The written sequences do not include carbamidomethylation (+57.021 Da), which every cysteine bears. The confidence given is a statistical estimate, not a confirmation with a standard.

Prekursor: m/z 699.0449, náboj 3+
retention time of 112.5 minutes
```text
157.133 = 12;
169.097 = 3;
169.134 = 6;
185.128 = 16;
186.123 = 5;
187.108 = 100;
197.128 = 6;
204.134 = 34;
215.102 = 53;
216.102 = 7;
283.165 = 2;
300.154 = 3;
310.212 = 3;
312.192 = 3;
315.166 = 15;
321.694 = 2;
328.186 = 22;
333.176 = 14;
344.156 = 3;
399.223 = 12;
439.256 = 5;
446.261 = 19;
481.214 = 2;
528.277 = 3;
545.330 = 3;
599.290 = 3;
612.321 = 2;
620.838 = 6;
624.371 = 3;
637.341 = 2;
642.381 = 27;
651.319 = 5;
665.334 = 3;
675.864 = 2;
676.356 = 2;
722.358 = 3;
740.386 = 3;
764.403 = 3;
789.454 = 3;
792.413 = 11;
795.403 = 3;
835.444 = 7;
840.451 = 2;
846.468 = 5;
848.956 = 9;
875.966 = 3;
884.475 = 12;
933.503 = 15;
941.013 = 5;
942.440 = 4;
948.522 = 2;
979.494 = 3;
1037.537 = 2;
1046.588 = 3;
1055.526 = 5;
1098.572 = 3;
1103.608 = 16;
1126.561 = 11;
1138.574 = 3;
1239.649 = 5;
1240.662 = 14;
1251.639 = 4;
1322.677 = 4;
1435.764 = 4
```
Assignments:
| m/z | ion |
|---|---|
| 204.13 | y2 +GK |
| 333.18 | y3 +E |
| 446.26 | y4 +L |
| 545.33 | y5 +V |
| 642.38 | y6 +P |
| 321.69 | y6^2+ |
| 789.45 | y7 +F |
| 846.47 | y8 +G |
| 933.50 | y9 +S |
| 1046.59 | y10 +I |
| 1103.61 | y11 +G |
| 1240.66 | y12 +H |
| 620.84 | y12^2+ |
| 792.41 | y15^2+ +SQQ |
| 848.96 | y16^2+ +L |
| 884.48 | y17^2+ +A |
| 941.01 | y18^2+ +I |
| 215.10 | b2 +DV |
| 328.19 | b3 +I |
| 399.22 | b4 +A |
| 186.12 | y2-H2O |
| 315.17 | y3-H2O |
| 624.37 | y6-H2O |
| 612.32 | y12-NH3^2+ |
| 675.86 | y13-H2O^2+ |
| 676.36 | y13-NH3^2+ |
| 740.39 | y14-NH3^2+ |
| 875.97 | y17-NH3^2+ |
| 187.11 | a2 |
| 157.13 | internal-IA-CO |
| 169.13 | internal-PV-CO |
| 185.13 | internal-IA |
| 197.13 | internal-PV |
| 300.15 | internal-LEG |
| 310.21 | internal-PVL |
| 344.16 | internal-SQQ |
| 439.26 | internal-PVLE |
| 481.21 | internal-SQQH |
Call: DVIALSQQHGISGFPVLEGK
Estimated confidence: confident, 99%
Modified residues: none; Elemental formula: C94H151N25O29; Precursor error: +0.9 ppm; Share of listed intensity explained: 83%; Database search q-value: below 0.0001; Protein: Inosine-5'-monophosphate dehydrogenase (guaB, Q1LND2); Location: 107-126; Order not fixed by the main ion series: D1-V2, S6-Q8, G19-K20

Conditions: The sample analysed here came from Cupriavidus metallidurans CH34. Experimental condition: medium: Tris-buffered mineral salt medium with sodium gluconate. The digestion used trypsin. MS/MS on Orbitrap Exploris 480, fragmentation by HCD.